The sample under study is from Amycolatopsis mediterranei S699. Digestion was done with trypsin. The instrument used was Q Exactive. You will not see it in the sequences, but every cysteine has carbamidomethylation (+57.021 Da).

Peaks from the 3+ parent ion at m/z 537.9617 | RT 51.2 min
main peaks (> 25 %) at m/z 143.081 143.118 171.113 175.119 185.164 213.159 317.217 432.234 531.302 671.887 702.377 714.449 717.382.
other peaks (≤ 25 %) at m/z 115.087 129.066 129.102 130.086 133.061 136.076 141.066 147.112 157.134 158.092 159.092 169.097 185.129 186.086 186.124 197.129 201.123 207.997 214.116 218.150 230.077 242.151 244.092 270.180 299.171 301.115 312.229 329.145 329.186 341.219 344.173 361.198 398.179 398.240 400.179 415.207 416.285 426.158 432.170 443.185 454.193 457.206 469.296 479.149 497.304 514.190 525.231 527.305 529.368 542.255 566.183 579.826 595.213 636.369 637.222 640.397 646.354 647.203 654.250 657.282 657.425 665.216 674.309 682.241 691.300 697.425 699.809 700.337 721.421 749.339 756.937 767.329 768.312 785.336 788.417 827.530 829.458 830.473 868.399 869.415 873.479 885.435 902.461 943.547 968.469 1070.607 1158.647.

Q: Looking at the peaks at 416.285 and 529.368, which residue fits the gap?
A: The gap amounts to 113.083; the matching residue is leucine or isoleucine (L/I) at residue mass 113.084.

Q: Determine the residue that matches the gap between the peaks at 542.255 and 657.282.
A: Here the gap is 115.027, a match for aspartate (D) with its residue mass of 115.027.

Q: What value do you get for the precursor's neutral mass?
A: (m/z − 1.00728) × 3 = 1610.863 Da.

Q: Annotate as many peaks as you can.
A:
  147.112 y(1) +K
  218.150 y(2) +A
  317.217 y(3) +V
  416.285 y(4) +V
  529.368 y(5) +L
  657.425 y(6) +Q
  714.449 y(7) +G
  827.530 y(8) +L
  1070.607 y(10) +DQ
  143.081 b(2) +AA
  214.116 b(3) +A
  329.145 b(4) +D
  443.185 b(5) +N
  542.255 b(6) +V
  657.282 b(7) +D
  785.336 b(8) +Q
  129.102 y(1)-H2O
  130.086 y(1)-NH3
  201.123 y(2)-NH3
  640.397 y(6)-NH3
  697.425 y(7)-NH3
  527.305 y(10)-NH3^2
  426.158 b(5)-NH3
  525.231 b(6)-NH3
  767.329 b(8)-H2O
  768.312 b(8)-NH3
  115.087 a(2)
  186.124 a(3)
  299.171 internal QLG
  301.115 internal ADN
  312.229 internal LVV
  398.240 internal GQLV
  400.179 internal ADNV

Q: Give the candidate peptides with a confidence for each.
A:
  AAADNVDQLGQLVVAK [99%]
Probably mixed in: VAVALSQLKGEEVLR, charge 3, m/z 537.99; its peaks: b(2) 171.113, y(1) 175.119, b(3) 270.180, b(4) 341.219, y(6) 702.377, y(7) 830.473, y(8) 943.547, y(10) 1158.647